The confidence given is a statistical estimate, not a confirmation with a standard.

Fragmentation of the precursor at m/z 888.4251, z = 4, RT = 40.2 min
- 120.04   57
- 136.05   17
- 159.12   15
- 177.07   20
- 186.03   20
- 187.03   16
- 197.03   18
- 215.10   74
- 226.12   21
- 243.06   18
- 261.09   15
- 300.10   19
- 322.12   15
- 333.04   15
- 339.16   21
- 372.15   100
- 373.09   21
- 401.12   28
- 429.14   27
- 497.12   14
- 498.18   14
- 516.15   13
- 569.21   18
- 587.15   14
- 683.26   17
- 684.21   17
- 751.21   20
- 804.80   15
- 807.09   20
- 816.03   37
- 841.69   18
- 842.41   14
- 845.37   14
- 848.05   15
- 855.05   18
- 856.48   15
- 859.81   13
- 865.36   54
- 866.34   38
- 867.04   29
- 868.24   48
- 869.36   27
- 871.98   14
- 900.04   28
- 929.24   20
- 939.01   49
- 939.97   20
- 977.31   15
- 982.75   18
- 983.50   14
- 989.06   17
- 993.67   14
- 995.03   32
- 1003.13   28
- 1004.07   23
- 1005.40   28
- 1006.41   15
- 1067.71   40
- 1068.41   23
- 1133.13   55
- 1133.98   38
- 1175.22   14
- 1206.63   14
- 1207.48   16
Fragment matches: {"372.15": "y3 +PQK", "868.24": "y8", "1005.40": "y9 +H", "816.03": "y14^2", "865.36": "y15^2 +V", "939.01": "y16^2 +F", "1003.13": "y17^2 +Q", "1067.71": "y18^2 +E", "1133.13": "y19^2 +M", "1206.63": "y20^2 +M(ox)", "804.80": "y20^3", "243.06": "b2 +EI", "300.10": "b3 +G", "429.14": "b4-H2O", "516.15": "b5-H2O", "587.15": "b6-H2O", "215.10": "a2", "120.04": "immonium F", "136.05": "immonium Y", "373.09": "y3 iso1", "869.36": "y8 iso1", "1006.41": "y9 iso1"}
Likeliest peptide: EIGFSAYSVGQM(ox)MEQFVEFIVHHPGLNDPQK
Probability: 85%
Next best: EIGFSAYSVGQMM(ox)EQFVEFIVHHPGLNDPQK (confidence 10%)
Mods: oxidation on M12; Calculated monoisotopic mass: 3549.6697 Da; Error: +0.4 ppm; Bond coverage: 12 of 30; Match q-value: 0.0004; Protein match: Replication factor C subunit 2 (Rfc37, Q9VX15); Residues: 287-317

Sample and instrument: The study covers Drosophila melanogaster and Homo sapiens. Experimental condition: strain: S2. The proteins underwent trypsin digestion. Data acquired on Orbitrap Fusion. Fragment m/z values are accurate only to about 0.5.